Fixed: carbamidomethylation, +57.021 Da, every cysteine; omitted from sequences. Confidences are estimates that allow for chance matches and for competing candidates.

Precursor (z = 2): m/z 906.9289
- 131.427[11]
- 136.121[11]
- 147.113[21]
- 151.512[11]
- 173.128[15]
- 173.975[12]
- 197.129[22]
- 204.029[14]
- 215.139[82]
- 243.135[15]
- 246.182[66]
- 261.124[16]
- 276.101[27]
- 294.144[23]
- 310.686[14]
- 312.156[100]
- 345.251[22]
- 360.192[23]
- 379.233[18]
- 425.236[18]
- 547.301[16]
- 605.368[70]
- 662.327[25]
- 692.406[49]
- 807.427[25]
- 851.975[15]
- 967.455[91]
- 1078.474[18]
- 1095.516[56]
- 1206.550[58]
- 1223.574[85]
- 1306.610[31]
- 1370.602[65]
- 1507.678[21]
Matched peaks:
| m/z | ion |
|---|---|
| 147.113 | y1+ +K |
| 246.182 | y2+ +V |
| 345.251 | y3+ +V |
| 605.368 | y5+ +PY |
| 692.406 | y6+ +S |
| 807.427 | y7+ +D |
| 967.455 | y8+ +C |
| 1095.516 | y9+ +Q |
| 1223.574 | y10+ +Q |
| 1370.602 | y11+ +M[Oxidation] |
| 243.135 | b2+ +EI |
| 1206.550 | y10-NH3+ |
| 1306.610 | y11-CH4SO+ |
| 312.156 | b3-H2O+ |
| 425.236 | b4-H2O+ |
| 215.139 | a2+ |
| 261.124 | int PY |
| 276.101 | int M[Oxidation]Q |
| 360.192 | int PYV |
Best match: EISIM[Oxidation]QQCDSPYVVK
Match probability: 99%
Molecular formula: C77H125N19O27S2 | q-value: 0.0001 | Neutral mass: 1811.843 Da

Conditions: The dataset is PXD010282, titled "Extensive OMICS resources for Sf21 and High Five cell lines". The study covers Spodoptera frugiperda and Trichoplusia ni. Sample details: strain: High Five; material: cells; extract: tryptic peptides, high pH reversed-phase prefractionated; method: MaxQuant Andromeda peak list, HCD FTMS. Enzyme: trypsin. Fragments with a clear isotope pattern were recalculated as singly charged ions.